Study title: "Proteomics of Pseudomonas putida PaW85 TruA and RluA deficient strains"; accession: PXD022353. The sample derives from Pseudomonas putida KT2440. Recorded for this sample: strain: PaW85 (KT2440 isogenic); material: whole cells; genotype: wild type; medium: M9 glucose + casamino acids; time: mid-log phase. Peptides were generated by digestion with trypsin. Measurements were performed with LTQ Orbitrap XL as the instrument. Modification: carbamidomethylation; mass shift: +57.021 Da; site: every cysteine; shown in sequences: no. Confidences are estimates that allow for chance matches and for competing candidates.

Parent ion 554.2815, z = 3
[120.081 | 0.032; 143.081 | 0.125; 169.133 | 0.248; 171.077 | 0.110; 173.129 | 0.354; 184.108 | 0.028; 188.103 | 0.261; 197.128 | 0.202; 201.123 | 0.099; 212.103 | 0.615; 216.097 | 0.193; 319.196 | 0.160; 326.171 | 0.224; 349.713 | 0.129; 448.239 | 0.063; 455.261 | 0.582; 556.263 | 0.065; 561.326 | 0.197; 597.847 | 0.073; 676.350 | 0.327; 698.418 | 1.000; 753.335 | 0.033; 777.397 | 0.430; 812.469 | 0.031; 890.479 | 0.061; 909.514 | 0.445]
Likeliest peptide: NTPVETELTDIETAK, tentative, 50%; else NTPVETEITDIETAK, tentative, 50%
Leucine and isoleucine cannot be told apart here.
Annotation for the first candidate: y7 = 777.40 | y6 = 676.35 | a2 = 188.10 | internal PVE = 326.17 | y5 = 561.33 | b2 = 216.10 | y3 = 319.20 | y2-NH3 = 201.12 | internal PVETE = 556.26 | y4 = 448.24 | y8 = 890.48 | b7-H2O = 753.34